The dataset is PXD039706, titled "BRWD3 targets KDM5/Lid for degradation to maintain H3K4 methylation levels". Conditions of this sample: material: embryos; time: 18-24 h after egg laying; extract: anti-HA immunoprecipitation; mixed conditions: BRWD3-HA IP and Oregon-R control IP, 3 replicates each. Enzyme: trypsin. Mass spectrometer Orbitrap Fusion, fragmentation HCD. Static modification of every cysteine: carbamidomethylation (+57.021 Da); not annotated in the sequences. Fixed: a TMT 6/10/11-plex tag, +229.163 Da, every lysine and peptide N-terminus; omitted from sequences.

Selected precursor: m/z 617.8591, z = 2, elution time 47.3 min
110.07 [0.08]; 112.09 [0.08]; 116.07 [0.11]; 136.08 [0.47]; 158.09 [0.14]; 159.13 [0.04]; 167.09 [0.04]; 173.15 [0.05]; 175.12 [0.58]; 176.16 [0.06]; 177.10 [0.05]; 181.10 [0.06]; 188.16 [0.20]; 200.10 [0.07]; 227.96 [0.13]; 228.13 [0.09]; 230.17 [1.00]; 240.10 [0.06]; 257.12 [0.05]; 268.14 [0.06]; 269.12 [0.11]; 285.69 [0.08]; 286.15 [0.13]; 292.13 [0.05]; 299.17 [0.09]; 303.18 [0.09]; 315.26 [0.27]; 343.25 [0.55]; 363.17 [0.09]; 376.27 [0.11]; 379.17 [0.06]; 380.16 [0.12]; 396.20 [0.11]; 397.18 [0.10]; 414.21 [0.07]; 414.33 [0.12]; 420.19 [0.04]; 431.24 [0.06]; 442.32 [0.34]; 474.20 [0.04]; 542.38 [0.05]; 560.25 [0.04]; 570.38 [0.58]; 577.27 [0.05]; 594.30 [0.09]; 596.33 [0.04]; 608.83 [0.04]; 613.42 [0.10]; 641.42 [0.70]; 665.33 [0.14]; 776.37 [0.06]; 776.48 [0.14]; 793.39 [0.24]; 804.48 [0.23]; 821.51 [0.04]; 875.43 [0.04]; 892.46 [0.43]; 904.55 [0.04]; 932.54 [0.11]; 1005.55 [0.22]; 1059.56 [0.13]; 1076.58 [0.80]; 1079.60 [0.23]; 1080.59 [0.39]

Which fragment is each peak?
175.12 y1 +R; 303.18 y2 +Q; 431.24 y3 +Q; 594.30 y4 +Y; 665.33 y5 +A; 793.39 y6 +Q; 892.46 y7 +V; 343.25 b1 +L; 442.32 b2 +V; 570.38 b3 +Q; 641.42 b4 +A; 804.48 b5 +Y; 932.54 b6 +Q; 158.09 y1-NH3; 286.15 y2-NH3; 414.21 y3-NH3; 577.27 y4-NH3; 776.37 y6-NH3; 875.43 y7-NH3; 315.26 a1; 414.33 a2; 542.38 a3; 613.42 a4; 776.48 a5; 904.55 a6; 200.10 int QA; 228.13 int VQ; 257.12 int QQ; 292.13 int YQ; 299.17 int VQA; 363.17 int QAY; 420.19 int YQQ; 112.09 immonium R-NH3; 136.08 immonium Y; 230.17 intact tag

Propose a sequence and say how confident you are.
#1 LVQAYQQR (almost certain)

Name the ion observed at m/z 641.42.
For m/z 641.42, the assignment is b4: the first 4 residues (LVQA), charge 1+.